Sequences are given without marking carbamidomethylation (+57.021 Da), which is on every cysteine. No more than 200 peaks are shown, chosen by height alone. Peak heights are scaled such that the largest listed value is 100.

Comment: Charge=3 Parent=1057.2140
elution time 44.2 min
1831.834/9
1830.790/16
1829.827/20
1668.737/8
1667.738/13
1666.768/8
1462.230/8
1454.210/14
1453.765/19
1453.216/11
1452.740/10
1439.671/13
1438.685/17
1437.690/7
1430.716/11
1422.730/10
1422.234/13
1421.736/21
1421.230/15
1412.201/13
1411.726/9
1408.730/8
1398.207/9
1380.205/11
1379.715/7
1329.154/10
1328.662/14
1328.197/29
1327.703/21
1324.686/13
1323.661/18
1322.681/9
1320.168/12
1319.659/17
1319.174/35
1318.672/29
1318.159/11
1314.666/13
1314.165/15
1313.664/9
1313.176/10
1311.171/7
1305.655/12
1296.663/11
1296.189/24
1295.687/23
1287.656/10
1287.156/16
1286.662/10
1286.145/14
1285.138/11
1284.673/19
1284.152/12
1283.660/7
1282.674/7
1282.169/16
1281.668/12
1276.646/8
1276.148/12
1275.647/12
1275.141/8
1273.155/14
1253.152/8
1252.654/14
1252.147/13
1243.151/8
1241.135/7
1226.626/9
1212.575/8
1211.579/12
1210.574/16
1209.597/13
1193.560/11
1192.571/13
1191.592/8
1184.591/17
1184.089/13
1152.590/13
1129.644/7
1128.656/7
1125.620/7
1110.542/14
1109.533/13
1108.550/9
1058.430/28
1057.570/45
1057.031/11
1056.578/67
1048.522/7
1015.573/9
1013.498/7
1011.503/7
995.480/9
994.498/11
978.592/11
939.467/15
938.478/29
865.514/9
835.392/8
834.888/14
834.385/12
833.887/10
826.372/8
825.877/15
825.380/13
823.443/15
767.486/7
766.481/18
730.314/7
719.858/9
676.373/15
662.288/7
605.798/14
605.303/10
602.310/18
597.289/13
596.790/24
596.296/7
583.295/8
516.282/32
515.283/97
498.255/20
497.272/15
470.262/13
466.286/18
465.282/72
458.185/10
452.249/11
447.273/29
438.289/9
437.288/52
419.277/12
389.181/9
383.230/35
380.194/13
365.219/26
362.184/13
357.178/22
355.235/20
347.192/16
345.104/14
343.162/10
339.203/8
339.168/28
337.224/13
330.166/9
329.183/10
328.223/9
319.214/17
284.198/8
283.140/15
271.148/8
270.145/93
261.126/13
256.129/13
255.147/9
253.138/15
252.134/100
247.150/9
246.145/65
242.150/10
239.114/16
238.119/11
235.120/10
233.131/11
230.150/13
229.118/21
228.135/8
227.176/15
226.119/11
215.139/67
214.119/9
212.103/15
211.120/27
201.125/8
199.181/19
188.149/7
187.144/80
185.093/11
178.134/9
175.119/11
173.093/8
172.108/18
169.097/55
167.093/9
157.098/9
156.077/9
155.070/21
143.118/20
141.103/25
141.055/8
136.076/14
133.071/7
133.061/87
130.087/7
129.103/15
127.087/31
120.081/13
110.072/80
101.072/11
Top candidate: IITHPNFNGNTLDNDIM(+15.99)LIKLSSPATLNS
How sure: 80%
Assigned peaks:
602.310,y6
227.176,b2
328.223,b3
465.282,b4
676.373,b6
823.443,b7
994.498,b9
1108.550,b10
1209.597,b11
605.303,b11^2+
1322.681,b12
1437.690,b13
1666.768,b15
833.887,b15^2+
1241.135,b22^2+
1284.673,b23^2+
447.273,b4-H2O
1191.592,b11-H2O
1192.571,b11-NH3
596.296,b11-H2O^2+
596.790,b11-NH3^2+
1305.655,b12-NH3
825.380,b15-NH3^2+
1011.503,b18-H2O^2+
1324.686,b24-NH3^2+
199.181,a2
437.288,a4
110.072,immonium H
120.081,immonium F
438.289,a4 13C
466.286,b4 13C
597.289,b11-NH3^2+ 13C
825.877,b15-NH3^2+ 13C
826.372,b15-NH3^2+ 13C2
834.385,b15^2+ 13C
834.888,b15^2+ 13C2
835.392,b15^2+ 13C3

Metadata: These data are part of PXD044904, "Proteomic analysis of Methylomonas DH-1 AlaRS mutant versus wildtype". Organism(s): Methylomonas sp. Recorded for this sample: strain: DH-1; material: cells; medium: nitrate mineral salts medium with 20% methane. Digest: trypsin. Instrument and fragmentation method: Q Exactive Plus, HCD.